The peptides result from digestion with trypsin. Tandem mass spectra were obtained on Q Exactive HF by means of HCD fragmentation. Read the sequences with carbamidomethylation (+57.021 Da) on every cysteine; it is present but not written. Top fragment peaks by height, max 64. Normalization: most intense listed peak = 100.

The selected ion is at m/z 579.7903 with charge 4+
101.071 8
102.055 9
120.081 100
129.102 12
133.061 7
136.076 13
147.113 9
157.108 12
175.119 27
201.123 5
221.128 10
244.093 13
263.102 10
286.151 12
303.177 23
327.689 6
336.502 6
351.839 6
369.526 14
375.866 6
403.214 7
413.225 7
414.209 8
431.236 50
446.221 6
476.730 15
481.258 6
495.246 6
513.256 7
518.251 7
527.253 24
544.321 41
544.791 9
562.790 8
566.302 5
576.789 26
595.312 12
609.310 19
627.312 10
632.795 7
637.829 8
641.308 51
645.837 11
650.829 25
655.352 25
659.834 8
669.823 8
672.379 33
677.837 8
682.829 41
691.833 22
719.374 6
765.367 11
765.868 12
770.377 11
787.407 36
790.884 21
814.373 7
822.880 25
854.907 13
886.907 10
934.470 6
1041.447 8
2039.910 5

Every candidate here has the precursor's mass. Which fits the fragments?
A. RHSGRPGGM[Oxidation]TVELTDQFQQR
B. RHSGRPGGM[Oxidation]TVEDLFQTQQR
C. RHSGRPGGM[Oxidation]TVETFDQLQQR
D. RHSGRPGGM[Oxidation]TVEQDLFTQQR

C, that is, RHSGRPGGM[Oxidation]TVETFDQLQQR. Matched b and y ions: 9 for A, 9 for B, 17 for C and 9 for D.

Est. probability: 0.90
Annotation:
m/z 101.07: imm Q
m/z 102.06: imm E
m/z 120.08: imm F
m/z 157.11: y1-H2O
m/z 175.12: y1
m/z 201.12: internal TV
m/z 244.09: internal DQ
m/z 263.10: internal FD
m/z 286.15: y2-NH3
m/z 303.18: y2
m/z 351.84: b10³⁺
m/z 403.21: b8²⁺
m/z 413.23: y3-H2O
m/z 414.21: y3-NH3
m/z 431.24: y3
m/z 476.73: b9²⁺
m/z 518.25: b10-H2O²⁺
m/z 527.25: b10²⁺
m/z 544.32: y4
m/z 576.79: b11²⁺
m/z 632.80: b12-NH3²⁺
m/z 641.31: b12²⁺
m/z 655.35: y5-NH3
m/z 672.38: y5
m/z 682.83: b13-H2O²⁺
m/z 691.83: b13²⁺
m/z 765.37: b14²⁺
m/z 765.87: b14²⁺ iso1
m/z 770.38: y6-NH3
m/z 787.41: y6
m/z 814.37: b15-NH3²⁺
m/z 822.88: b15²⁺
m/z 886.91: b16²⁺
m/z 934.47: y7